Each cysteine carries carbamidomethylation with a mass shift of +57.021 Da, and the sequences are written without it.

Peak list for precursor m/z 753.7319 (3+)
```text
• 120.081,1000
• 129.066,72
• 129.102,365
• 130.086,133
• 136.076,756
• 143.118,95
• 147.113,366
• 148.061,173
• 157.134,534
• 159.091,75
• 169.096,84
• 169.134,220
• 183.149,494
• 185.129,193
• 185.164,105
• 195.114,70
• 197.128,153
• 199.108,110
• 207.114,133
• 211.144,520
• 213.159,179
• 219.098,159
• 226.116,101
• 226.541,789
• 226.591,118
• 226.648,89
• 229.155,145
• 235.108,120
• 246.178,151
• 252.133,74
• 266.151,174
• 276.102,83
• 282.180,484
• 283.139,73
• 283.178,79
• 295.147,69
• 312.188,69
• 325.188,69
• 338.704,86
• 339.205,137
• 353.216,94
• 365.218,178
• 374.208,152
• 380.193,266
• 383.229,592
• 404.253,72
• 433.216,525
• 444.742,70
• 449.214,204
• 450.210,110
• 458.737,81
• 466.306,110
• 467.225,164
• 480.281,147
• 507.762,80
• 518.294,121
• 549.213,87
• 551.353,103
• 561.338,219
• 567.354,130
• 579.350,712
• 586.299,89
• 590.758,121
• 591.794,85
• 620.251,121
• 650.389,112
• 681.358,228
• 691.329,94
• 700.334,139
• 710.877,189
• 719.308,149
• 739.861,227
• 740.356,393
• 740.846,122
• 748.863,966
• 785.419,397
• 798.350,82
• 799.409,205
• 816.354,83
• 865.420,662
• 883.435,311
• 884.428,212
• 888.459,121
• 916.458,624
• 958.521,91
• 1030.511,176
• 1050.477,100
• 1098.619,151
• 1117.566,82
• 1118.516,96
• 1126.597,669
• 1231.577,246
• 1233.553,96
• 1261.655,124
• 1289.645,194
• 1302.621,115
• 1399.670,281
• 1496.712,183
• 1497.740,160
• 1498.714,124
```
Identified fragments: 147.113 y1, 246.178 y2, 404.253 y4, 518.294 y5, 681.358 y6, 883.435 y7, 1030.511 y8, 1231.577 y10, 1302.621 y11, 1399.670 y12, 700.334 y12(2+), 1496.712 y13, 748.863 y13(2+), 185.129 b2, 282.180 b3, 466.306 b5, 567.354 b6, 129.102 y1-H2O, 130.086 y1-NH3, 229.155 y2-NH3, 865.420 y7-H2O, 433.216 y7-H2O(2+), 691.329 y12-H2O(2+), 739.861 y13-H2O(2+), 740.356 y13-NH3(2+), 888.459 y16-H2O(2+), 157.134 a2, 169.096 internal PA, 169.134 internal PV-CO, 183.149 internal IP-CO, 195.114 internal PP, 197.128 internal PV, 199.108 internal TP, 207.114 internal SF-CO, 211.144 internal IP, 235.108 internal SF, 266.151 internal PPA, 283.139 internal PAN, 365.218 internal VPPA, 380.193 internal PPAN, 383.229 internal PLAT, 467.225 internal PPANS, 480.281 internal PLATP, 579.350 internal PLATPV, 120.081 imm(F), 136.076 imm(Y), 159.091 imm(W)
ID: AIPLATPVPPANSFW(ox)YNSAVK (0.90)
Modified residues: oxidation on W15; Formula: C107H159N25O29; Precursor mass error: +0.1 ppm; Explained intensity: 62%; Bonds covered: 15 of 20; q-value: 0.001; Measured neutral mass: 2258.174 Da; Order not fixed by the main ion series: A1-I2, L4-A5, P7-V8, N12-S13, S18-A19

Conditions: The sample derives from Fervidobacterium pennivorans DSM 9078. Sample details: strain: DSM 9078; genome: CP003260. Protease for the digest: trypsin. The mass spectrometer was Orbitrap Exploris 480.